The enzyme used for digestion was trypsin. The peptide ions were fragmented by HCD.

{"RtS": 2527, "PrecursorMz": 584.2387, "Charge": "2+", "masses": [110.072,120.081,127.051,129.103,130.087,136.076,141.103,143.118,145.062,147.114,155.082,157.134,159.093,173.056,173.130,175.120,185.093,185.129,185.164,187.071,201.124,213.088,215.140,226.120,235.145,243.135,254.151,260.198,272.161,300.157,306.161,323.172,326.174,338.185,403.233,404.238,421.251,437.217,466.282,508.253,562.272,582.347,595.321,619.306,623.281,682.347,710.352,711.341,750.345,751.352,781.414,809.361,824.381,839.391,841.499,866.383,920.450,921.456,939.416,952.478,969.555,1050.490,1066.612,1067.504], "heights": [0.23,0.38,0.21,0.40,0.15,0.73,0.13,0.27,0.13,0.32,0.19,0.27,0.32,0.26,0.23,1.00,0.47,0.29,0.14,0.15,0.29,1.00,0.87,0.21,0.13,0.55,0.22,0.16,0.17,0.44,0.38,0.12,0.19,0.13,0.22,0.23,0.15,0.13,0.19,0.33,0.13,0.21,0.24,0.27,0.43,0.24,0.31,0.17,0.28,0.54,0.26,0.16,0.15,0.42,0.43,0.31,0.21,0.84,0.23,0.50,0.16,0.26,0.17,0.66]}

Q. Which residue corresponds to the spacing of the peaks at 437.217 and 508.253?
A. The difference is 71.036, which corresponds to alanine (A), residue mass 71.037.

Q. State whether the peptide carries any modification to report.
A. No, there is none to report.

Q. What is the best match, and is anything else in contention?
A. GDEGWDAFDR
Confidence: almost certain, 99%

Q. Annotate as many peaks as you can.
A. 175.120 y1; 623.281 y5; 120.081 immonium F; 508.253 y4; 159.093 immonium W; 866.383 y7; 173.056 b2; 809.361 y6; 437.217 y3; 145.062 a2

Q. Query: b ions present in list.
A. b2.

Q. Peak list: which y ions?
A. y1, y3, y4, y5, y6 and y7.

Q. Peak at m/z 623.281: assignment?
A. Ion y5 is the peak at m/z 623.281: the last 5 residues (DAFDR), charge 1+.